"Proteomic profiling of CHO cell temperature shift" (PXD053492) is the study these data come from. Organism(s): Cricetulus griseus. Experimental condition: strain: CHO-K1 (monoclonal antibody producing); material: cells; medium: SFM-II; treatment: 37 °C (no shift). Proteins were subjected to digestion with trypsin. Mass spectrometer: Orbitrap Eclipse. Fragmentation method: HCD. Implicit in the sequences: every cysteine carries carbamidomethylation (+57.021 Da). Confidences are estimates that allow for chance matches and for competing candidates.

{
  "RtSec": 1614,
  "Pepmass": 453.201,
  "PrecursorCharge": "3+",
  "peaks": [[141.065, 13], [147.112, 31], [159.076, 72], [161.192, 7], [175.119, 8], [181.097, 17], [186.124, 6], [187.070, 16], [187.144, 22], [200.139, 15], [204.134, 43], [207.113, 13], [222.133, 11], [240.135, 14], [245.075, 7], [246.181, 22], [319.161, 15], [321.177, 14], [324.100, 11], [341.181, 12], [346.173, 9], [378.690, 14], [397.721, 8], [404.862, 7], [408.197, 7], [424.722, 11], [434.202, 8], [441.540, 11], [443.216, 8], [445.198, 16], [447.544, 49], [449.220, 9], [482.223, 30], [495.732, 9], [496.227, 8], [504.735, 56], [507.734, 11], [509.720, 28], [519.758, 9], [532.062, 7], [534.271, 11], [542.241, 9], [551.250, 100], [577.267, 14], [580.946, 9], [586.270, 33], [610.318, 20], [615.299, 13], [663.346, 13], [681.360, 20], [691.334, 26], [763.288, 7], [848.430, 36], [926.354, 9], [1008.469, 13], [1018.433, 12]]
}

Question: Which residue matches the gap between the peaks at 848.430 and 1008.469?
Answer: The two peaks differ by 160.039; this matches cysteine (C) with carbamidomethylation, residue mass 160.031.

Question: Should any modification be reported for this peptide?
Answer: No, none.

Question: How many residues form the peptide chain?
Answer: Its length is 11 residues.

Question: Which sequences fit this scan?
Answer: DAYCSEEKEVK 99%

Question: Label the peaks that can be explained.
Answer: {"147.112": "y1", "159.076": "a2", "187.070": "b2", "246.181": "y2", "424.722": "y7(2+)", "495.732": "y8-H2O(2+)", "496.227": "y8-NH3(2+)", "504.735": "y8(2+)", "577.267": "y9-H2O(2+)", "586.270": "y9(2+)", "848.430": "y7", "1008.469": "y8"}

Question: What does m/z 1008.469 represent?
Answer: Assignment for m/z 1008.469: y8, i.e. the last 8 residues (CSEEKEVK), charge 1+.